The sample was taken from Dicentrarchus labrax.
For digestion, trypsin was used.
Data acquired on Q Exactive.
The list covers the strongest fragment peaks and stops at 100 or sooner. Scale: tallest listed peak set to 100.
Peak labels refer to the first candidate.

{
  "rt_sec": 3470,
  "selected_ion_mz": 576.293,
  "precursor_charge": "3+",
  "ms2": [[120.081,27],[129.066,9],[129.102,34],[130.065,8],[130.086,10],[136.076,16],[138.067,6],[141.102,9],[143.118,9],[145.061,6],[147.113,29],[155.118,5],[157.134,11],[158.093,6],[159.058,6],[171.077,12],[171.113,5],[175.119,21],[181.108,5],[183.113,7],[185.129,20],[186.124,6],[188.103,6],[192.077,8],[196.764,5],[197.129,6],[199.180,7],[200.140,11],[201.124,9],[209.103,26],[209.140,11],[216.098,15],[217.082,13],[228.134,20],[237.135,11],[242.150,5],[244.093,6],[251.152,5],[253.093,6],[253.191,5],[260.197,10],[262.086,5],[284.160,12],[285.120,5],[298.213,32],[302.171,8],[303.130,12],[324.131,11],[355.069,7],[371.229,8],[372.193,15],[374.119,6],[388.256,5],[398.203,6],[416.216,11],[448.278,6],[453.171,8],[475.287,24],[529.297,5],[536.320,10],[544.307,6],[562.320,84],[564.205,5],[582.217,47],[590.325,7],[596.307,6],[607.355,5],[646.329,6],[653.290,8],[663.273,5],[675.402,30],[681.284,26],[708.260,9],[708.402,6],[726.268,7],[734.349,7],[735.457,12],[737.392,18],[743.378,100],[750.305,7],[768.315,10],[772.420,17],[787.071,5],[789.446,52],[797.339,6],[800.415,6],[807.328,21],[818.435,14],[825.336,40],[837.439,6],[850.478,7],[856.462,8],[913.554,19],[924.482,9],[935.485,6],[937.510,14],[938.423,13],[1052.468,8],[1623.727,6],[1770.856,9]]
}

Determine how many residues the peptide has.
16 residues.

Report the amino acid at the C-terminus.
That is lysine (K).

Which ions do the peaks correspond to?
ion	m/z
y5	562.320
y7	789.446
b5	582.217
b8	825.336
y1-H2O	129.102
y6	675.402
y1	147.113
b2	209.103
b6	681.284
y4	475.287
b8-H2O	807.328
y7-NH3	772.420
b9	938.423
int. SSQ	303.130
b3	324.131
int. LSSQ	416.216
y2	260.197
y1-NH3	130.086
b7	768.315
b10	1052.468
y3-NH3	371.229
b4	453.171
a6	653.290
b7-H2O	750.305
y5-H2O	544.307
int. DEE	374.119
a8	797.339
int. SSQ-H2O	285.120
y3	388.256
b6-H2O	663.273
b5-H2O	564.205
a2	181.108

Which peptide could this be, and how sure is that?
  AHDEEVSGLNLSSQIK | 99%